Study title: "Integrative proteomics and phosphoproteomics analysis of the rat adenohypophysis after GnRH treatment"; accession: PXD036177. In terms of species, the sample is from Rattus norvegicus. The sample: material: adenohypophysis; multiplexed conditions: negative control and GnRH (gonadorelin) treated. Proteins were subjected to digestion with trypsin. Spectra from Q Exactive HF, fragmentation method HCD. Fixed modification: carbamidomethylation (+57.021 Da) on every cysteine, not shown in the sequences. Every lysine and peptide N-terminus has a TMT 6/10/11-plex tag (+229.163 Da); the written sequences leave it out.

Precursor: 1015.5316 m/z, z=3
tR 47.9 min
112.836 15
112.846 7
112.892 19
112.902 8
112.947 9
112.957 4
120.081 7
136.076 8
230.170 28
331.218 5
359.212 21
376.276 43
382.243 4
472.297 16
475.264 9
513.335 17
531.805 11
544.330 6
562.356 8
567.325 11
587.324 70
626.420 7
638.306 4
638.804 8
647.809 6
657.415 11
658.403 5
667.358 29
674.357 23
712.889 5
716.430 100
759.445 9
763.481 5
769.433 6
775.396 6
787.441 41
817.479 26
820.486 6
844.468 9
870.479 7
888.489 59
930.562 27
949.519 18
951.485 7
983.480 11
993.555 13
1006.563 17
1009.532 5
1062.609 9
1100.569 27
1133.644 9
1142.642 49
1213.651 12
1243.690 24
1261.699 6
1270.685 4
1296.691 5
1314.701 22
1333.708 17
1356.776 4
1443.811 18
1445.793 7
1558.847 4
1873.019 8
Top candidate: TNVLYELAQYASEPSEQEHLHK
Certainty: 99%
Calculated monoisotopic mass: 3043.5657 Da; Matched intensity: 27%; Residues the ladder does not order: N2-V3, Y10-A11, S12-E13, P14-E18
Fragment matches: y1 (376.276), y2 (513.335), y3 (626.420), y4 (763.481), y4^2 (382.243), y9 (1333.708), y9^2 (667.358), y11^2 (775.396), b1 (331.218), b3 (544.330), b4 (657.415), b5 (820.486), b6 (949.519), b7 (1062.609), b8 (1133.644), b9 (1261.699), y15-NH3^2 (983.480), b9-H2O (1243.690), precursor-H2O^3 (1009.532), immonium Y (136.076), cleaved tag (230.170)
Looks chimeric with: ELDSITPDITPGWK [z=2] - b2 (472.297), y2 (562.356), b3 (587.324), b4 (674.357), y4 (716.430), b5 (787.441), y5 (817.479), b6 (888.489), y6 (930.562), b8 (1100.569), y8 (1142.642), b9 (1213.651), b10 (1314.701), y10 (1356.776), y11 (1443.811)